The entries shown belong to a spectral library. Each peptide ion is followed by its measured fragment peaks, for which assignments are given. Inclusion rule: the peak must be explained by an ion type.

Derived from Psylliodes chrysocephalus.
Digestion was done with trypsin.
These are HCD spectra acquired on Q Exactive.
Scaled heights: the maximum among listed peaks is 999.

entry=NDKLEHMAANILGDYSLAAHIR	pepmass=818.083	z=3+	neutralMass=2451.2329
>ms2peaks
173.129 [66] (internal-SL-CO)
175.119 [162] (y1)
185.129 [65] (internal-LA)
200.140 [68] (internal-NI-CO)
201.123 [134] (internal-SL)
215.139 [81] (internal-LE-CO)
228.134 [61] (internal-NI)
230.077 [67] (b2)
243.134 [69] (internal-LE)
288.203 [71] (y2)
425.262 [96] (y3)
470.222 [82] (b8^2+)
496.299 [189] (y4)
505.739 [165] (b9^2+)
551.784 [61] (y10^2+)
554.247 [130] (b10-NH3^2+)
562.762 [886] (b10^2+)
567.337 [303] (y5)
608.324 [84] (y11^2+)
610.296 [56] (b11-H2O^2+)
610.791 [68] (b11-NH3^2+)
611.291 [74] (b11-NH3^2+ isotope)
619.304 [484] (b11^2+)
675.844 [73] (b12^2+)
680.426 [177] (y6)
737.353 [96] (b6)
761.870 [113] (b14^2+)
767.455 [397] (y7)
812.418 [87] (prec-NH3^3+)
868.396 [71] (b7)
878.403 [84] (b16-NH3^2+)
926.971 [65] (y17^2+)
930.517 [269] (y8)
939.433 [53] (b8)
1010.470 [92] (b9)
1045.540 [211] (y9)
1102.564 [999] (y10)
1124.517 [174] (b10)
1215.648 [428] (y11)
1237.599 [176] (b11)
P(correct): 99%